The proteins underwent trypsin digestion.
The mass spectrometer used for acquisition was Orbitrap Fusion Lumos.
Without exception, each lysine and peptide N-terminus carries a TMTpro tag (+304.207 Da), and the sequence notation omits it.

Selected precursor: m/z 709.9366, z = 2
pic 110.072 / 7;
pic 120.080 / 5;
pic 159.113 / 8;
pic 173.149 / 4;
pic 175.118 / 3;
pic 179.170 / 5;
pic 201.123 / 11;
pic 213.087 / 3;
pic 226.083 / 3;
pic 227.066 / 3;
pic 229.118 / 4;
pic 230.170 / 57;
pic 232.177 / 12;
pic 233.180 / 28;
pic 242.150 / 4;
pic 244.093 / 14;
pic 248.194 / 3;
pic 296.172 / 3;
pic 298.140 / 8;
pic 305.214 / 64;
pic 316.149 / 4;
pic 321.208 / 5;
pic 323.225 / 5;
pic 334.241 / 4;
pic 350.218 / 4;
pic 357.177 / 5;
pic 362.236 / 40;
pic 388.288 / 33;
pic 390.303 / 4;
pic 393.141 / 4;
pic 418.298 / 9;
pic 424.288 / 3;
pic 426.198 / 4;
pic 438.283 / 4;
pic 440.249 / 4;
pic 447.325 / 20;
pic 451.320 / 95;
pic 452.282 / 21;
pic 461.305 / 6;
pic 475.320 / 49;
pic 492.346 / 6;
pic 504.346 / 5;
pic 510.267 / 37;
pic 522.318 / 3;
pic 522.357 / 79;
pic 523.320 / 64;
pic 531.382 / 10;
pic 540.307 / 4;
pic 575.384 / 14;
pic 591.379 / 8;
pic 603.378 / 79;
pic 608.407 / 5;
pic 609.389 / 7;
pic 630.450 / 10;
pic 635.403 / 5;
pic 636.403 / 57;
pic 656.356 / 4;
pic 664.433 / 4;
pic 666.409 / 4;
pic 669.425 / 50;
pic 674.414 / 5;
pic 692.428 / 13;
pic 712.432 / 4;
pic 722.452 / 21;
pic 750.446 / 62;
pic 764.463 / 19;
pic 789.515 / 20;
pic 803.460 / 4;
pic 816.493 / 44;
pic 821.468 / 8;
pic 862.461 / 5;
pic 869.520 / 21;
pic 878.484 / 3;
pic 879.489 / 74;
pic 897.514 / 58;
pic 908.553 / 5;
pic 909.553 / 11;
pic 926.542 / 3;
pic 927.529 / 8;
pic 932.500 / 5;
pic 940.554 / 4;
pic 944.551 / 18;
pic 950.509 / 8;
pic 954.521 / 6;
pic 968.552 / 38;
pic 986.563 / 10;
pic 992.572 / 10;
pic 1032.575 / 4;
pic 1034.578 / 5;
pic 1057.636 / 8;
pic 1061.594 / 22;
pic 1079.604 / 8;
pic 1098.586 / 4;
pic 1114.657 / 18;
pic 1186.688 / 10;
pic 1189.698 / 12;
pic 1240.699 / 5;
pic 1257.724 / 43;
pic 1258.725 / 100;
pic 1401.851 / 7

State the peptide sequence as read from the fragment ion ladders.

Neutral mass 1417.859 Da (precursor m/z 709.9366, 2+).

y ions read from the C-terminal end; the starting point is water plus a proton (19.018):
y1 451.320: +432.302 = K(+304.21)
y2 522.357: +71.037 = A
y3 669.425: +147.068 = F
y4 816.493: +147.068 = F
y5 944.551: +128.058 = Q
y6 1057.636: +113.085 = L/I
Going from the last y ion to the whole peptide (MH+): 361.23 = G with the terminal +304.21

Take a proton (1.007) as the start and read the b series from the N-terminus:
b1 362.236: +361.229 = G with the terminal +304.21
b2 475.320: +113.084 = L/I
b3 603.378: +128.058 = Q
b4 750.446: +147.068 = F
b5 897.514: +147.068 = F
b6 968.552: +71.038 = A
Subtract the last b ion from the whole peptide (MH+, less water): 432.30 = K(+304.21)

Match = GLQFFAK, mass (calc.) = 1417.858 Da. The masses do not tell L from I, so that choice is not read from the ladders.

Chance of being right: 99%
Labelled peaks:
120.08	Imm-F
242.15	int(LQ)
305.21	intact tag
334.24	a1
362.24	b1
447.33	a2
451.32	y1
475.32	b2
504.35	y2-H2O
522.36	y2
575.38	a3
603.38	b3
669.43	y3
722.45	a4
750.45	b4
816.49	y4
869.52	a5
897.51	b5
927.53	y5-NH3
940.55	a6
944.55	y5
968.55	b6
1057.64	y6